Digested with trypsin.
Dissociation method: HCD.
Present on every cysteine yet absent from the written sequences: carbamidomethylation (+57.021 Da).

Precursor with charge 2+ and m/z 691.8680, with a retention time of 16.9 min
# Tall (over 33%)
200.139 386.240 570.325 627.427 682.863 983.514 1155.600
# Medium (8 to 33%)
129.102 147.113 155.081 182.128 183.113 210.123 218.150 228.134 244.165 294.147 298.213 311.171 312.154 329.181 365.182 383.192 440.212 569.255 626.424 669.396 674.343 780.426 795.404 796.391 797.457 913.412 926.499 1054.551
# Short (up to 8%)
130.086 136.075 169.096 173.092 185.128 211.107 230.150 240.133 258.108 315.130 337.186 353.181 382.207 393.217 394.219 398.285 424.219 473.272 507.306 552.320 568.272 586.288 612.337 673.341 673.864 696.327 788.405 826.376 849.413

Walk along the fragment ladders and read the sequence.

With m/z 691.8680 and charge 2+, the precursor has a neutral mass of 1381.721 Da.

In the y series, reading runs from the C-terminus and begins at water plus a proton (19.018):
y1 147.113: +128.095 = K
y2 218.150: +71.037 = A
y4 386.240: +168.090 = a gap (could be A + P, in either order)
y5 473.272: +87.032 = S
y6 570.325: +97.053 = P
y7 669.396: +99.071 = V
y8 797.457: +128.061 = Q
y9 926.499: +129.042 = E
y10 983.514: +57.015 = G
y11 1054.551: +71.037 = A
y12 1155.600: +101.049 = T
Beyond the last y ion, up to the whole peptide (MH+): 227.13 = a gap (could be A + R, or L/I + N, or Q + V, in either order)

For the b series, read from the N-terminus and start from a proton (1.007):
b2 228.134: +227.127 = a gap (could be A + R, or L/I + N, or Q + V, in either order)
b3 329.181: +101.047 = T
b 586.288: +257.107 = a gap (could be A + W, or E + Q, in either order)

That gives [227.127 Da]TAGEQVPS[168.090 Da]AK; these steps do not settle the rest.

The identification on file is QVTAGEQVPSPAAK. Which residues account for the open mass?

227.127 Da is QV, whose residues add up to 227.127.
168.090 Da is PA, whose residues add up to 168.090.
Peptide mass: 1381.720 Da (calculated).

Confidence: 99%
Interpreted peaks: y1-H2O = 129.102, y1-NH3 = 130.086, y1 = 147.113, int. TA-H2O = 155.081, int. PA = 169.096, int. TA = 173.092, a2 = 200.139, b2-H2O = 210.123, b2-NH3 = 211.107, y2 = 218.150, b2 = 228.134, int. PAA = 240.133, int. EQ = 258.108, b3-H2O = 311.171, b3-NH3 = 312.154, int. GEQ = 315.130, b3 = 329.181, int. PSPA = 353.181, b4-H2O = 382.207, b4-NH3 = 383.192, y4 = 386.240, int. PSPAA = 424.219, b5-NH3 = 440.212, y5 = 473.272, y6-H2O = 552.320, b6-H2O = 568.272, b6-NH3 = 569.255, y6 = 570.325, b6 = 586.288, y7 = 669.396, p-H2O++ = 682.863, b7-H2O = 696.327, y8-NH3 = 780.426, b8-H2O = 795.404, b8-NH3 = 796.391, y8 = 797.457, y9 = 926.499, y10 = 983.514, y11 = 1054.551, y12 = 1155.600